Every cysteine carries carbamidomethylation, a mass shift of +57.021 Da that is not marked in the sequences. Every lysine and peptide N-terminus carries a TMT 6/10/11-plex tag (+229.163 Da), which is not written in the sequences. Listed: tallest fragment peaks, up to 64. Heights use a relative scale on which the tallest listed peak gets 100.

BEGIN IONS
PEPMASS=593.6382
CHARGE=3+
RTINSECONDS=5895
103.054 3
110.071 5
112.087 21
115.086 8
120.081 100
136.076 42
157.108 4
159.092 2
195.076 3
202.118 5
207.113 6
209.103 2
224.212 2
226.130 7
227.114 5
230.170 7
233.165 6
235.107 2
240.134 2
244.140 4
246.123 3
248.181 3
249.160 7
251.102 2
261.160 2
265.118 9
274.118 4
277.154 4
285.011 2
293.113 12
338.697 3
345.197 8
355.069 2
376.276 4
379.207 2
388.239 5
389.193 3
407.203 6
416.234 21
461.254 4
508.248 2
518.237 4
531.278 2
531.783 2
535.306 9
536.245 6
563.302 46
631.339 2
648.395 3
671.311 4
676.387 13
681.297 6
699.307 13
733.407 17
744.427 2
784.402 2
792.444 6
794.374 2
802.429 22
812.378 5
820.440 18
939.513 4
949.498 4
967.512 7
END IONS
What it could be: {"DAFLGSFLYEYS[-18.0106]R": "65%"}
Observed mass: 1777.893 Da
Peak assignments: 112.087: immonium R-17, 120.081: immonium F, 136.076: immonium Y, 157.108: y1-18, 207.113: int. SF-28, 226.130: y2-18, 227.114: y2-17, 230.170: intact tag, 233.165: int. FL-28, 235.107: int. SF, 244.140: y2, 249.160: int. LY-28, 261.160: int. FL, 265.118: int. YE-28, 277.154: int. LY, 293.113: int. YE, 345.197: b1, 388.239: a2, 389.193: y3-18, 407.203: y3, 416.234: b2, 518.237: y4-18, 535.306: a3, 536.245: y4, 563.302: b3, 648.395: a4, 676.387: b4, 681.297: y5-18, 699.307: y5, 733.407: b5, 792.444: a6, 802.429: b6-18, 820.440: b6, 939.513: a7, 949.498: b7-18, 967.512: b7

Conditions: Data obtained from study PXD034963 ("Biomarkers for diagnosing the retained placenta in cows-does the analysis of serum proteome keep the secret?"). Species sampled: Bos taurus. The sample: material: serum; time: 12-24 h after calving; mixed groups: retained placenta and physiologic puerperium samples plus pooled internal standard. Proteins were proteolysed with trypsin. Acquisition instrument: Q Exactive.